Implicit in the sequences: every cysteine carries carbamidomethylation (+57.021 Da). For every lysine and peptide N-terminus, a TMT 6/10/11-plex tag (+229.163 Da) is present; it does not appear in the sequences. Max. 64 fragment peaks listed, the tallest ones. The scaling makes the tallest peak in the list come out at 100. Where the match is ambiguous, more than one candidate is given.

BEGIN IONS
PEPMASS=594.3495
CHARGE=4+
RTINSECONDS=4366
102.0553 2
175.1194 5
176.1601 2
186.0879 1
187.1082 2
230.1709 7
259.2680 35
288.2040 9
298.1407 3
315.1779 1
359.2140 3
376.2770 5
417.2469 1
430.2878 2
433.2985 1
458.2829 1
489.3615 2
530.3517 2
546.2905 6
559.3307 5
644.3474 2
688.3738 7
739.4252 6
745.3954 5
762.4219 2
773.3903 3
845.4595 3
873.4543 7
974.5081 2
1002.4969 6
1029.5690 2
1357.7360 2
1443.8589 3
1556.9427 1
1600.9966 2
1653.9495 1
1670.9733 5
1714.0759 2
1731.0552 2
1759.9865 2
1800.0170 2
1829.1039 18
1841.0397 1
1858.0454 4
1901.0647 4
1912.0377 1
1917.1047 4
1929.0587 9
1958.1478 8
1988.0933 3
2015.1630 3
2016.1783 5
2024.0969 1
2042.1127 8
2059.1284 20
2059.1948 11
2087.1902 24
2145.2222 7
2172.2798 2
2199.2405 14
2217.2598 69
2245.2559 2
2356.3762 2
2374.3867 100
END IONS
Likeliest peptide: EVGEEIKKLDEELR (prob. 99%)
Mods: only the fixed ones
Chemical formula: C96[13C]12H183N22[15N]3O33
Mass error: -1.5 ppm
Cleavages seen: 10 of 13
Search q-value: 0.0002
From protein: Serine--tRNA ligase (serS, P37464)
Location: 78-91
Order taken from the database: G3-E4, I6-K8
What each peak is:
- imm(E), 102.0553
- y1, 175.1194
- intact tag, 230.1709
- y2, 288.2040
- b1, 359.2140
- y3, 417.2469
- a2, 430.2878
- b2, 458.2829
- y4, 546.2905
- b4, 644.3474
- a5, 745.3954
- b5, 773.3903
- b8, 1600.9966
- b9, 1714.0759
- y10, 1731.0552
- b10, 1829.1039
- y12, 1917.1047
- b11, 1958.1478
- y13, 2016.1783
- a12, 2059.1948
- b12, 2087.1902
- p, 2374.3867

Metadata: The material is from Bacillus subtilis PY79. Experimental condition: strain: PY79; material: mature spores; extract: high pH reversed-phase peptide fraction; fraction: 1. The proteins had been digested by trypsin. Spectra from Orbitrap Fusion.